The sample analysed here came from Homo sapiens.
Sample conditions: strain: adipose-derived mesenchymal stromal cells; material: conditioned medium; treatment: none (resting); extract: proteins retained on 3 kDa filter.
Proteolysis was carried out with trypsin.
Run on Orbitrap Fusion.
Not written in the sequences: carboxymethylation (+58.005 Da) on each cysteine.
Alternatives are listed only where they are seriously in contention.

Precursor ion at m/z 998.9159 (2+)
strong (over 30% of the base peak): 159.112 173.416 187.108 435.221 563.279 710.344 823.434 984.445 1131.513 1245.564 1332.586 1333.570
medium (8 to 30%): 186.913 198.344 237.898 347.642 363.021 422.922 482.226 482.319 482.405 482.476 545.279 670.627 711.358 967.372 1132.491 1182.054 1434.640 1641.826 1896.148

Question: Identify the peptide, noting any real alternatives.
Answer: SVTDCTSNFCLFQSNSK (0.99)

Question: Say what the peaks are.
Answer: {"y4": 435.221, "y5": 563.279, "y6": 710.344, "y7": 823.434, "y8": 984.445, "y9": 1131.513, "y10": 1245.564, "y11": 1332.586, "b2": 187.108, "a2": 159.112}

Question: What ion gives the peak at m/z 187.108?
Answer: m/z 187.108 corresponds to b2, i.e. the first 2 residues (SV), charge 1+.

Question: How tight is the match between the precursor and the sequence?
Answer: Calculation gives m/z 998.9168, hence an error of -0.9 ppm.

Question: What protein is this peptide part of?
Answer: Serotransferrin (TF, Q29443, Bos taurus), residues 637 to 653.